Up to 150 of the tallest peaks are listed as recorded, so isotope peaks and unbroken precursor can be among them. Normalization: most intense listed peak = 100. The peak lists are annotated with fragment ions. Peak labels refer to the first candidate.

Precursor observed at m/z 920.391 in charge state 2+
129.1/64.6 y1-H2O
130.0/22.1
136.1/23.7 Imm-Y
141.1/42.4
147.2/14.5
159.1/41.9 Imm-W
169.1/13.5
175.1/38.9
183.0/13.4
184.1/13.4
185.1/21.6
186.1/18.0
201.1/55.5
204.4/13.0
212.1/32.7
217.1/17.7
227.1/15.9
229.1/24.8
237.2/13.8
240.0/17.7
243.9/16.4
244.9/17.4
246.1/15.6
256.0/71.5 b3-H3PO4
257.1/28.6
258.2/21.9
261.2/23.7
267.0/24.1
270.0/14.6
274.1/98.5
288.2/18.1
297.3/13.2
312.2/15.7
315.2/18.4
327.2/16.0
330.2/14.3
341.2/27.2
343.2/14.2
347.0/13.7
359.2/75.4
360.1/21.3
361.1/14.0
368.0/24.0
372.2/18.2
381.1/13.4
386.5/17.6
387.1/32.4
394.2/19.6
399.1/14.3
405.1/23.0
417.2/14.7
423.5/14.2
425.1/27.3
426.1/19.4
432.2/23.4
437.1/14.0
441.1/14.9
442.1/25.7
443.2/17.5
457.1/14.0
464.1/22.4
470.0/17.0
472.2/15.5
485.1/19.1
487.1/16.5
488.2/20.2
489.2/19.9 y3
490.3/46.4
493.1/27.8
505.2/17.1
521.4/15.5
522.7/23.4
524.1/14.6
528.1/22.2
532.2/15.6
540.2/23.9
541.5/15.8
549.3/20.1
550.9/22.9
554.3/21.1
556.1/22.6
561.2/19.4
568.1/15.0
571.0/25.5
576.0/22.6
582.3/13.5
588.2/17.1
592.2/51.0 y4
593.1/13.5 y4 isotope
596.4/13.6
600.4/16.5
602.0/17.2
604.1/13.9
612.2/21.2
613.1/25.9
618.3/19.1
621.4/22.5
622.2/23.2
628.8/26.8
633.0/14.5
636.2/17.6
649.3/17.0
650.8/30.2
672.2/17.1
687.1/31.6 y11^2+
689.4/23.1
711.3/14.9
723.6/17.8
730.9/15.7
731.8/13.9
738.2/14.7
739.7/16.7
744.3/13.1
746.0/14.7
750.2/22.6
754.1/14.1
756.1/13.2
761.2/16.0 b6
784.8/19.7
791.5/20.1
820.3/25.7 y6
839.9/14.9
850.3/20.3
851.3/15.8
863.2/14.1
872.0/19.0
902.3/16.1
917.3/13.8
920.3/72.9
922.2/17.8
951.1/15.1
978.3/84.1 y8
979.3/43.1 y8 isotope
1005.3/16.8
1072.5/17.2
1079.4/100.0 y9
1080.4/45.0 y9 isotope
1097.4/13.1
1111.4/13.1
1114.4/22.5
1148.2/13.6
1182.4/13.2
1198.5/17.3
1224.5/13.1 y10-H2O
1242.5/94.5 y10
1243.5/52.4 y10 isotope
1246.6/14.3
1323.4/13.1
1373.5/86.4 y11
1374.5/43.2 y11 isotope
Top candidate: GT(+79.97)DIMYTGTLDCWRK, 50%; GTDIMY(+79.97)TGTLDCWRK, 30%; GTDIMYT(+79.97)GTLDCWRK, 15%
Source protein: ADP/ATP translocase 2 (Slc25a5, P51881)
Position in protein: 246-260
Taxon: Mus musculus

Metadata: The origin of the sample is Mus musculus. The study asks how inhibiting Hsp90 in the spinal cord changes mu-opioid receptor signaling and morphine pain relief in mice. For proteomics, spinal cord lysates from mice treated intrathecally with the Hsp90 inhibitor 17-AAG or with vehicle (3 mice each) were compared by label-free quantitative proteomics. Recorded for this sample: material: spinal cord lysate; extract: SDS-PAGE gel slice, in-gel trypsin digest. Instrument: Orbitrap Fusion Lumos. Expect fragment mass errors of up to 0.5 m/z.